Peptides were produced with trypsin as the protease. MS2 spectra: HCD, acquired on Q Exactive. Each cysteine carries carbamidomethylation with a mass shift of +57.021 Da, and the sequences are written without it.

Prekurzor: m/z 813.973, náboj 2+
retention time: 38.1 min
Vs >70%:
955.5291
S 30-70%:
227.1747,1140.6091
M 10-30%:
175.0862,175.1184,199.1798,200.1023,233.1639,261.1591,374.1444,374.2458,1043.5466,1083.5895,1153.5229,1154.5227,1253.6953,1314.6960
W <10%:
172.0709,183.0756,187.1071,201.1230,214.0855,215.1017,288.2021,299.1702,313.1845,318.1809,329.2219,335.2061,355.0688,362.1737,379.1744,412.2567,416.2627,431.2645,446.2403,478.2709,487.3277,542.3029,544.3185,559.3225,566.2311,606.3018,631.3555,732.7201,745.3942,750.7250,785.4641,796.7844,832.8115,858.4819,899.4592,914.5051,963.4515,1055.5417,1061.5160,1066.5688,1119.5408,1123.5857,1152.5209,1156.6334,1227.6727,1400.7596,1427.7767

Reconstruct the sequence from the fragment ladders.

Charge 2+ and m/z 813.973 put the neutral mass of the precursor at 1625.931 Da.

y series from the C-terminal end, starting value H2O + H+ (19.018):
y1 175.1184: +156.1006 = R
y? 544.3185: +369.2001 = a gap, left open
y? 631.3555: +87.0370 = S
y? 745.3942: +114.0387 = N
y? 858.4819: +113.0877 = L/I
y? 955.5291: +97.0472 = P
y? 1083.5895: +128.0604 = Q
y? 1140.6091: +57.0196 = G
y? 1253.6953: +113.0862 = L/I
y? 1400.7596: +147.0643 = F
From: last y ion; to: whole peptide (MH+); difference: 226.18 = maybe L/I + L/I

Beginning at a proton (1.007), read the b ions from the N-terminus:
b2 227.1747: +226.1674 = maybe L/I + L/I
b3 374.2458: +147.0711 = F
b4 487.3277: +113.0819 = L/I

Result: {226.1674}FLGQPLNS{369.2001}R, incomplete where a mass is shown. Each L may be isoleucine.

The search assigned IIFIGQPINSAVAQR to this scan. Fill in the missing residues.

226.1674: II, 226.168 by calculation
369.2001: AVAQ, 369.201 by calculation
Calculated mass 1625.925 Da; observed 1625.931 Da.

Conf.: 99%
Ions assigned:
175.1184	y1
199.1798	a2
200.1023	int(AQ)
227.1747	b2
233.1639	int(IF-CO)
261.1591	int(IF)
299.1702	int(IGQ)
318.1809	int(FIG)
374.2458	b3
431.2645	int(IFIG)
446.2403	int(FIGQ)
478.2709	y9 2+
487.3277	b4
542.3029	y10 2+
544.3185	y5
631.3555	y6
745.3942	y7
858.4819	y8
955.5291	y9
1066.5688	y10-NH3
1083.5895	y10
1123.5857	y11-NH3
1140.6091	y11
1253.6953	y12
1400.7596	y13